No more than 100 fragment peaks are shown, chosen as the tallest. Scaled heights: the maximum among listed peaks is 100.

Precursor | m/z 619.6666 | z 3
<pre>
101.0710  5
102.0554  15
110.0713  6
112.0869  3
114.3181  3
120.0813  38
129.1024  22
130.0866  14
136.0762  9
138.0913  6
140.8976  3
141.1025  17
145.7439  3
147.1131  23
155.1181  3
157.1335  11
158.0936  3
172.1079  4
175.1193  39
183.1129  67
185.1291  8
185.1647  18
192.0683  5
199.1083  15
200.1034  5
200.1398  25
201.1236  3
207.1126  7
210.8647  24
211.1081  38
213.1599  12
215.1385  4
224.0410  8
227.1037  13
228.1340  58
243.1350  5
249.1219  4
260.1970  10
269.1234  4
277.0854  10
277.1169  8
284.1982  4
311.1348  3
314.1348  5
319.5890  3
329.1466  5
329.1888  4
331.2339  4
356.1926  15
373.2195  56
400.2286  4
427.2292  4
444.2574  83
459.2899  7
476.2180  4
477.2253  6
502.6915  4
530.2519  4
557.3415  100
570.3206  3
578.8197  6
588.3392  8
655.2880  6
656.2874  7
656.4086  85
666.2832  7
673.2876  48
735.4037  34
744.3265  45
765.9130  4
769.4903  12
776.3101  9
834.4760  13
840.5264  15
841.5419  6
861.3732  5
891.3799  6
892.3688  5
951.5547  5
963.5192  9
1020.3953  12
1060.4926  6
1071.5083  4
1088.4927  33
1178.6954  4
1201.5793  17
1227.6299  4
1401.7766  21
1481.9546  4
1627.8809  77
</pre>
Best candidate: INPESPNIQAIVIAPTR with an aluminium ion in place of three protons (+23.958 Da); the site is not settled
Probability: 90%
Other contenders: none
Labelled peaks: 101.0710 [Q immonium], 112.0869 [R-NH3 immonium], 157.1335 [int(AI-CO)], 158.0936 [y1-NH3], 172.1079 [int(QA-CO)], 175.1193 [y1], 185.1291 [int(AI)], 185.1647 [int(IV-CO)], 199.1083 [int(PT)], 200.1034 [int(QA)], 200.1398 [a2], 211.1081 [b2-NH3], 213.1599 [int(IV)], 228.1340 [b2], 284.1982 [int(AIV)], 356.1926 [y3-NH3], 373.2195 [y3], 427.2292 [y4-NH3], 444.2574 [y4], 557.3415 [y5], 656.4086 [y6], 769.4903 [y7], 776.3101 [b7], 840.5264 [y8], 951.5547 [y9-NH3], 1060.4926 [a10], 1088.4927 [b10], 1178.6954 [y11-NH3], 1201.5793 [b11]

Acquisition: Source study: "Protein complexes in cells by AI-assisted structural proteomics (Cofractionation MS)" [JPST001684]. Organism: Bacillus subtilis subsp. subtilis str. 168. Recorded for this sample: strain: 168. Proteins were digested with trypsin. Mass spectrometer: Q Exactive.